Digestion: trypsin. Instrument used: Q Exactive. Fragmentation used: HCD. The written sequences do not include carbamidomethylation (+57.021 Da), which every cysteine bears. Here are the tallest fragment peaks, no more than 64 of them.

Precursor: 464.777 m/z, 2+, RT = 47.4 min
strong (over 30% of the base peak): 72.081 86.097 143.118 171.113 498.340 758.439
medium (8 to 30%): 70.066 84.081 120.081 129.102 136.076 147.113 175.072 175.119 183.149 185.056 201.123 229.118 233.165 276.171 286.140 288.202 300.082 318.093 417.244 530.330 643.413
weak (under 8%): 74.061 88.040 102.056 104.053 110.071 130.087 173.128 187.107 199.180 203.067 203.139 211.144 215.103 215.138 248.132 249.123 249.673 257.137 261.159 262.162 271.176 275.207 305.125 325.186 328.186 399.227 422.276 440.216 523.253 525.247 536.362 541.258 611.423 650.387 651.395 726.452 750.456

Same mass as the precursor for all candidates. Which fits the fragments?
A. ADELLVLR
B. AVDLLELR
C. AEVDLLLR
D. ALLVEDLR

B fits best. Matched b and y fragment ions: 2 for A, 9 for B, 2 for C and 2 for D.

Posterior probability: 0.99
Identified fragments:
- Imm-V, 72.081
- Imm-L/I, 86.097
- Imm-D, 88.040
- Imm-E, 102.056
- a2+, 143.118
- b2+, 171.113
- y1+, 175.119
- internal-VD-CO, 187.107
- internal-DL-CO, 201.123
- internal-VD, 215.103
- internal-DL, 229.118
- y2-NH3+, 271.176
- b3+, 286.140
- y2+, 288.202
- internal-VDL, 328.186
- b4+, 399.227
- y3+, 417.244
- y4+, 530.330
- y5+, 643.413
- y6+, 758.439